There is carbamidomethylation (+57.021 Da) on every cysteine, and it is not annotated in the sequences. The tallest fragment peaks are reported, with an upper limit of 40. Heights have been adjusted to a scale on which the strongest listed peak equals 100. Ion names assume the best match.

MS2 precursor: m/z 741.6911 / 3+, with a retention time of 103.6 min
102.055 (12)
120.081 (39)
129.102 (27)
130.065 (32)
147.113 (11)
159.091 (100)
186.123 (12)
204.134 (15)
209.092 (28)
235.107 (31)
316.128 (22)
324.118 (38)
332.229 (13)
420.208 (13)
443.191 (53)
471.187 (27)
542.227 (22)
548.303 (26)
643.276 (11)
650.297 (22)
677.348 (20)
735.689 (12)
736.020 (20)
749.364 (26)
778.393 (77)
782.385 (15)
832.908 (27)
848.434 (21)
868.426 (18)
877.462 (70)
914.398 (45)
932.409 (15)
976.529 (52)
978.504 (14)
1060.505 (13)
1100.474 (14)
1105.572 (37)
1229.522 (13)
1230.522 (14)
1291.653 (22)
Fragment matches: 147.11 y1; 332.23 y3; 548.30 y5; 677.35 y6; 778.39 y7; 877.46 y8; 976.53 y9; 1105.57 y10; 1291.65 y11; 782.39 y14^2+; 832.91 y15^2+; 868.43 y16^2+; 932.41 b9; 129.10 y1-H2O; 209.09 b2-NH3; 324.12 b3-NH3; 471.19 b4-NH3; 542.23 b5-NH3; 643.28 b6-NH3; 914.40 b9-H2O; 1100.47 b10-H2O; 1229.52 b11-H2O; 735.69 prec-H2O^3+; 736.02 prec-NH3^3+; 186.12 int(GK); 316.13 int(WE); 102.06 imm. E; 120.08 imm. F; 159.09 imm. W; 1230.52 b11-H2O isotope
Putative peptide: QPDFATSGQWEVVTESEGKK - 98%
Molecular formula: C97H147N25O35; Error: +1.0 ppm; Explained intensity: 78%; Source protein: Flavin-containing monooxygenase 5 (FMO5, P49326); Organism: Homo sapiens; Order taken from the database: Q1-F4, S7-Q9, S16-E17, G18-K19

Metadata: Sample organism: Homo sapiens. Conditions of this sample: method: Q Exactive, LC-MS/MS. Proteins were digested with trypsin. MS2 fragmentation method: HCD.